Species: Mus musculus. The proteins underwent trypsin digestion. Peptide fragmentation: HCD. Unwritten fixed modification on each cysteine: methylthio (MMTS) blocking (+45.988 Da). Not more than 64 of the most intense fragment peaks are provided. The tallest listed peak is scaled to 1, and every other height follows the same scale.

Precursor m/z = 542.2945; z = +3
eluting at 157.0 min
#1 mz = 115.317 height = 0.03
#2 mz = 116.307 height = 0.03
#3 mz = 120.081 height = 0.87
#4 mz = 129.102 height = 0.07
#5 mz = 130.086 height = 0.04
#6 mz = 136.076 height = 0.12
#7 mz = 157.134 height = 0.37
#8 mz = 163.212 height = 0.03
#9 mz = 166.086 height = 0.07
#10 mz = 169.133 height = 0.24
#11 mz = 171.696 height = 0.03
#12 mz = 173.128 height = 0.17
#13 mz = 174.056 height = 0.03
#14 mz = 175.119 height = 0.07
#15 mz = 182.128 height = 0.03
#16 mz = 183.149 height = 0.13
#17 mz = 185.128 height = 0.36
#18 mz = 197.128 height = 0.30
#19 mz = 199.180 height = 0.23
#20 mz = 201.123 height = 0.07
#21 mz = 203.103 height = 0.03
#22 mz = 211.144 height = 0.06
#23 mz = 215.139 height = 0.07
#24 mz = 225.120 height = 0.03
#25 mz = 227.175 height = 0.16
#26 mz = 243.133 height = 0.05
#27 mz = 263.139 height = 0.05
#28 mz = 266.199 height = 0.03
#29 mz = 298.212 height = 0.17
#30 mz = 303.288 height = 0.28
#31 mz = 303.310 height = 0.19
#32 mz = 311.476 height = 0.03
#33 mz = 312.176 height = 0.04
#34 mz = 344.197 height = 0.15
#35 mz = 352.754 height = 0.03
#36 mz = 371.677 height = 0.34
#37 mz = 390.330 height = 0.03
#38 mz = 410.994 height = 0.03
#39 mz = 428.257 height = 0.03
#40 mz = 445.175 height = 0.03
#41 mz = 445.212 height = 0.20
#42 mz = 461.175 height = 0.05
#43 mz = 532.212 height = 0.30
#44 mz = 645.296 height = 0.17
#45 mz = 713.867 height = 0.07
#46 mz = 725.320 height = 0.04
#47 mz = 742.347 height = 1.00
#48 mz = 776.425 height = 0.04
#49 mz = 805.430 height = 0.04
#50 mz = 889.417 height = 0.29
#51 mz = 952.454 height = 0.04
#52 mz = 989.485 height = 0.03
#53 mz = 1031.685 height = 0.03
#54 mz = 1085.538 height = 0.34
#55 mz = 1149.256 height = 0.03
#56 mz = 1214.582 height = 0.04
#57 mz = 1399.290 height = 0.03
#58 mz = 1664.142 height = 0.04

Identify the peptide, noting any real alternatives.
1) LALLEPVFPIACHR: 0.99

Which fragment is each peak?
imm(F) = 120.081, a2 = 157.134, int PV-CO = 169.133, y1 = 175.119, int PI-CO = 183.149, b2 = 185.128, int PV = 197.128, int LL-CO = 199.180, int PI = 211.144, int LE-CO = 215.139, int LL = 227.175, int LE = 243.133, b3 = 298.212, y2 = 312.176, int PVF = 344.197, y6++ = 371.677, y7++ = 445.212, y3 = 461.175, y4 = 532.212, y5 = 645.296, y6-NH3 = 725.320, y6 = 742.347, y7 = 889.417, y9 = 1085.538, y10 = 1214.582

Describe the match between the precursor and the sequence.
By calculation the m/z is 542.2949, which means an error of -0.8 ppm.